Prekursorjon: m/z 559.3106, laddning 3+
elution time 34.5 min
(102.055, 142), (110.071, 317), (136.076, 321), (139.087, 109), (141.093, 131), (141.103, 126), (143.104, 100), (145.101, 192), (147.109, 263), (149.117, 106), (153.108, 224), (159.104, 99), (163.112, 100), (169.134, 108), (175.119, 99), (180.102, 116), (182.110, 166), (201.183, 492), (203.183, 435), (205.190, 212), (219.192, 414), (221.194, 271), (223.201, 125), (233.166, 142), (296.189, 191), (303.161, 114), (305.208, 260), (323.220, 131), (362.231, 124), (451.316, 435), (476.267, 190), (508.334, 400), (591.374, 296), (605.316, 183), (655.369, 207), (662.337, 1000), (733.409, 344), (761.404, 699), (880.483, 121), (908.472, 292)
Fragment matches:
451.316 y1
508.334 y2
655.369 y3
362.231 b1
605.316 b3
662.337 b4
761.404 b5
908.472 b6
591.374 y3-CH4SO
733.409 a5
880.483 a6
102.055 E immonium
305.208 whole tag
Top candidate: (itraq8)-GNEGVFIM(ox)GK(itraq8) (0.99)
PTMs: an iTRAQ 8-plex tag on the N-terminus, oxidation on M8 and an iTRAQ 8-plex tag on K10 | Elemental formula: C60[13C]14H122N18[15N]2O21S | Theoretical neutral mass: 1674.9225 Da | Precursor error: -7.4 ppm | Bonds covered: 8 of 9 | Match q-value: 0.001 | Protein match: Beta-sarcoglycan (SGCB, A0A452G4T8) | Protein positions: 230-239 | Species: Capra hircus

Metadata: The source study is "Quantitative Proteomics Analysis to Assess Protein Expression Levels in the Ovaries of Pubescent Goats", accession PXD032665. Sample source (organism): Capra hircus. Ovarian proteins extracted, trypsin digested, iTRAQ labelled and pooled; Easy-nLC 1200 C18 nano-LC (60 min gradient) coupled to Orbitrap Exploris 480, nano-ESI positive, data-dependent acquisition with HCD. Recorded for this sample: strain: Anhui white goat; material: ovary; itraq mix: prepubertal and pubertal ovaries. Digest: trypsin.